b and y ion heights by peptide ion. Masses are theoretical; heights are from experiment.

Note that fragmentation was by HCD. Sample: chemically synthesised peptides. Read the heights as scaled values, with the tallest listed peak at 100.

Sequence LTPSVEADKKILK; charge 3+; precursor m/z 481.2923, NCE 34
<pre>
147.1128|28 (y1)
187.1441|100 (y3²⁺)
215.1390|54 (b2)
251.1916|1 (y4²⁺)
260.1969|21 (y2)
315.2391|13 (y5²⁺)
372.7525|1 (y6²⁺)
373.2809|7 (y3)
408.2711|5 (y7²⁺)
472.7924|7 (y8²⁺)
501.3759|8 (y4)
522.3266|15 (y9²⁺)
535.2980|1 (b10²⁺)
565.8426|35 (y10²⁺)
591.8401|1 (b11²⁺)
614.3690|69 (y11²⁺)
629.4709|8 (y5)
664.8928|4 (y12²⁺)
744.4978|4 (y6)
815.5349|10 (y7)
944.5775|14 (y8)
1043.6459|6 (y9)
1069.5887|1 (b10)
1130.6780|9 (y10)
1182.6729|1 (b11)
</pre>

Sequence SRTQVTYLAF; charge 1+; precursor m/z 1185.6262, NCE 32
<pre>
244.1404|29 (b2)
345.1881|42 (b3)
473.2467|23 (b4)
673.3628|35 (b6)
836.4261|33 (b7)
949.5101|50 (b8)
1020.5472|100 (b9)
</pre>

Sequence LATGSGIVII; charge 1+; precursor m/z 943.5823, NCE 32
<pre>
185.1284|10 (b2)
245.1860|13 (y2)
286.1761|15 (b3)
343.1976|16 (b4)
344.2544|4 (y3)
430.2296|12 (b5)
487.2511|100 (b6)
600.3351|80 (b7)
699.4036|53 (b8)
812.4876|9 (b9)
</pre>

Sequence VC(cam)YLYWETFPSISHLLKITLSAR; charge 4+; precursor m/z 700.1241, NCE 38
<pre>
175.1190|8 (y1)
246.1561|2 (y2)
260.1064|28 (b2)
333.1881|8 (y3)
423.1697|23 (b3)
446.2722|5 (y4)
512.6471|10 (y14³⁺)
536.2537|13 (b4)
547.3198|23 (y5)
576.3666|11 (y10²⁺)
619.8826|17 (y11²⁺)
660.4039|23 (y6)
676.4246|7 (y12²⁺)
699.3171|10 (b5)
719.9407|25 (y13²⁺)
768.4670|100 (y14²⁺)
788.4988|28 (y7)
842.0012|14 (y15²⁺)
885.3964|7 (b6)
892.5251|11 (y16²⁺)
901.5829|40 (y8)
957.0464|7 (y17²⁺)
1014.4390|2 (b7)
1014.6670|27 (y9)
1151.7260|9 (y10)
1238.7579|15 (y11)
1438.8740|5 (y13)
1535.9268|9 (y14)
</pre>

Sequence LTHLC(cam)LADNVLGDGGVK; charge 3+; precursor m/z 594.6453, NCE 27
<pre>
147.1128|2 (y1)
246.1812|1 (y2)
303.2027|1 (y3)
313.1600|1 (b5²⁺)
323.1819|8 (y7²⁺)
352.1979|3 (b3)
360.2242|10 (y4)
369.7020|1 (b6²⁺)
372.7162|1 (y8²⁺)
405.2206|3 (b7²⁺)
462.7340|6 (b8²⁺)
465.2820|3 (b4)
475.2511|5 (y5)
519.7555|18 (b9²⁺)
532.2725|72 (y6)
569.2897|14 (b10²⁺)
625.3126|7 (b5)
645.3566|100 (y7)
738.3967|9 (b6)
744.4250|7 (y8)
809.4338|9 (b7)
858.4680|3 (y9)
924.4608|13 (b8)
973.4949|4 (y10)
1038.5037|41 (b9)
1044.5320|1 (y11)
1137.5721|15 (b10)
</pre>

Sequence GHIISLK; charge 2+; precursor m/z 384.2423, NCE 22
<pre>
147.1128|26 (y1)
195.0876|87 (b2)
260.1969|7 (y2)
308.1717|32 (b3)
347.2289|17 (y3)
355.7316|26 (y6²⁺)
421.2558|9 (b4)
460.3130|35 (y4)
508.2878|14 (b5)
573.3970|100 (y5)
621.3719|9 (b6)
</pre>

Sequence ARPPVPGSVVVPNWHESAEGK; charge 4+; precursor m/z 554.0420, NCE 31
<pre>
147.1128|7 (y1)
204.1343|12 (y2)
211.6292|3 (b4²⁺)
228.1455|7 (b2)
246.1266|1 (y5²⁺)
261.1634|2 (b5²⁺)
309.6897|2 (b6²⁺)
325.1983|16 (b3)
333.1768|2 (y3)
338.2005|3 (b7²⁺)
379.1774|3 (y7²⁺)
381.7165|7 (b8²⁺)
385.5124|2 (y10³⁺)
422.2510|12 (b4)
431.2507|6 (b9²⁺)
472.2170|2 (y8²⁺)
480.7849|3 (b10²⁺)
491.2460|5 (y5)
521.3195|100 (b5)
529.2385|4 (y9²⁺)
564.9495|34 (y16³⁺)
577.7649|95 (y10²⁺)
620.2886|6 (y6)
627.2991|28 (y11²⁺)
675.3937|8 (b7)
676.8333|11 (y12²⁺)
726.3675|4 (y13²⁺)
757.3475|8 (y7)
762.4257|9 (b8)
769.8835|5 (y14²⁺)
798.3943|7 (y15²⁺)
846.9207|4 (y16²⁺)
861.4941|8 (b9)
943.4268|4 (y8)
1057.4697|2 (y9)
1154.5225|28 (y10)
1253.5909|3 (y11)
</pre>

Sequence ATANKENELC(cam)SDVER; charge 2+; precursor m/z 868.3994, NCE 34
<pre>
173.0921|26 (b2)
175.1190|49 (y1)
244.1292|4 (b3)
304.1616|11 (y2)
358.1721|8 (b4)
403.2299|62 (y3)
518.2569|10 (y4)
605.2889|25 (y5)
615.3097|12 (b6)
689.8170|17 (y11²⁺)
729.3526|4 (b7)
746.8384|5 (y12²⁺)
765.3196|50 (y6)
782.3570|8 (y13²⁺)
832.8809|3 (y14²⁺)
858.3952|4 (b8)
878.4036|58 (y7)
1007.4462|32 (y8)
1121.4891|100 (y9)
1250.5317|98 (y10)
1333.5688|2 (b12)
1378.6267|23 (y11)
1492.6697|12 (y12)
1563.7068|5 (y13)
</pre>

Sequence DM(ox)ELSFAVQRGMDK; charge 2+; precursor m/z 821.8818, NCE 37
<pre>
147.1128|33 (y1)
262.1397|13 (y2)
263.0696|80 (b2)
392.1122|92 (b3)
450.2017|21 (y4)
606.3028|15 (y5)
734.3614|21 (y6)
833.4298|26 (y7)
904.4669|49 (y8)
1051.5353|55 (y9)
1138.5674|100 (y10)
1251.6514|28 (y11)
1380.6940|19 (y12)
</pre>

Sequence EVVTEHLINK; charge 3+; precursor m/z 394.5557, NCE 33
<pre>
147.1128|83 (y1)
229.1183|10 (b2)
244.1656|25 (y4²⁺)
261.1557|95 (y2)
312.6950|99 (y5²⁺)
374.2398|60 (y3)
377.2163|20 (y6²⁺)
427.7402|100 (y7²⁺)
477.2744|23 (y8²⁺)
487.3239|71 (y4)
624.3828|94 (y5)
753.4254|28 (y6)
808.4199|6 (b7)
854.4730|41 (y7)
</pre>

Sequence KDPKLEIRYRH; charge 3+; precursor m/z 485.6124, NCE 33
<pre>
156.0768|32 (y1)
235.1421|2 (b4²⁺)
244.1292|13 (b2)
312.1779|1 (y2)
341.1819|1 (b3)
372.7168|17 (y5²⁺)
437.2381|2 (y6²⁺)
475.2412|1 (y3)
493.7802|7 (y7²⁺)
557.8276|7 (y8²⁺)
606.3540|100 (y9²⁺)
650.3802|1 (b10²⁺)
663.8675|16 (y10²⁺)
711.4036|1 (b6)
744.4264|1 (y5)
</pre>

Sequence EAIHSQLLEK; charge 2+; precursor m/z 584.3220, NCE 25
<pre>
147.1128|32 (y1)
201.0870|36 (b2)
276.1554|30 (y2)
314.1711|5 (b3)
389.2395|15 (y3)
427.7402|100 (y7²⁺)
446.7480|3 (b8²⁺)
451.2299|25 (b4)
484.2822|60 (y8²⁺)
502.3235|8 (y4)
519.8007|23 (y9²⁺)
538.2620|3 (b5)
630.3821|9 (y5)
666.3206|13 (b6)
717.4141|80 (y6)
779.4046|20 (b7)
854.4730|77 (y7)
892.4887|22 (b8)
967.5571|14 (y8)
1021.5313|23 (b9)
</pre>

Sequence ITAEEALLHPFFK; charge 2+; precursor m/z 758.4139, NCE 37
<pre>
147.1128|15 (y1)
215.1390|20 (b2)
286.1761|3 (b3)
294.1812|41 (y2)
415.2187|6 (b4)
441.2496|17 (y3)
486.7869|1 (y8²⁺)
538.2928|100 (b10²⁺)
538.3024|100 (y4)
544.2613|1 (b5)
551.3082|1 (y9²⁺)
615.2985|12 (b6)
675.3613|19 (y5)
728.3825|5 (b7)
788.4454|12 (y6)
901.5294|11 (y7)
972.5665|13 (y8)
978.5255|1 (b9)
1101.6091|10 (y9)
1230.6517|6 (y10)
1301.6888|9 (y11)
1402.7366|3 (y12)
</pre>

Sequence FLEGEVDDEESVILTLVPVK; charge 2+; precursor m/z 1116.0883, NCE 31
<pre>
147.1128|15 (y1)
246.1812|4 (y2)
261.1598|45 (b2)
343.2340|100 (y3)
390.2024|12 (b3)
442.3024|24 (y4)
447.2238|9 (b4)
555.3865|7 (y5)
576.2664|14 (b5)
656.4341|16 (y6)
769.5182|16 (y7)
790.3618|6 (b7)
882.6023|7 (y8)
981.6707|5 (y9)
1068.7028|7 (y10)
1197.7454|7 (y11)
1326.7878|5 (y12)
1556.8418|14 (y14)
</pre>